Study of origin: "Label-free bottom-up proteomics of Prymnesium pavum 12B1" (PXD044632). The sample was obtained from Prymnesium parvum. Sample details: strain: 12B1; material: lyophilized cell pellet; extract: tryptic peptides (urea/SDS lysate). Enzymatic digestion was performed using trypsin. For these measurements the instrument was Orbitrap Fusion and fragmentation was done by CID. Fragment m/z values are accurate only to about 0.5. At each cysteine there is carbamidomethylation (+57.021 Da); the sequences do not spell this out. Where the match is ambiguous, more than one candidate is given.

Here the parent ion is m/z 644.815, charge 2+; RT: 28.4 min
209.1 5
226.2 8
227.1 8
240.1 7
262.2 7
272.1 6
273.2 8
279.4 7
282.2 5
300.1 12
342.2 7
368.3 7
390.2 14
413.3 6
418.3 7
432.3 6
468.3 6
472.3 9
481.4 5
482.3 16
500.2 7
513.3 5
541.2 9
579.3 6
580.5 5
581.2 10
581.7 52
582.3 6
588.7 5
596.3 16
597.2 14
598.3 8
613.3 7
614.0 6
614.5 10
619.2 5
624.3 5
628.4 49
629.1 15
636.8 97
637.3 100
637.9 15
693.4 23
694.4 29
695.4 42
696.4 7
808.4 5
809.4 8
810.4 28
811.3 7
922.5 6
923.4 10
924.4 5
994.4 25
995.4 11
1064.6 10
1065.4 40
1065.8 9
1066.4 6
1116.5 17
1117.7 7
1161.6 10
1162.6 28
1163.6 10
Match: KPAALDGSMAGDR, 0.99
Calculated monoisotopic mass: 1287.6241 Da
Intensity explained: 11%
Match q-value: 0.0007
Protein: Uncharacterized protein (AB1Y20_013864, A0AB34IE70)
Protein positions: 50-62
Taxon: Prymnesium parvum
Stretches of unproven order: G7-M9, A10-R13
What each peak is: 209.1 -> b2-NH3 | 226.2 -> b2 | 273.2 -> y2-NH3 | 279.4 -> b3-H2O | 368.3 -> b4 | 418.3 -> y4 | 481.4 -> b5 | 579.3 -> b6-NH3 | 581.2 -> y12 2+ | 596.3 -> b6 | 693.4 -> y7 | 808.4 -> y8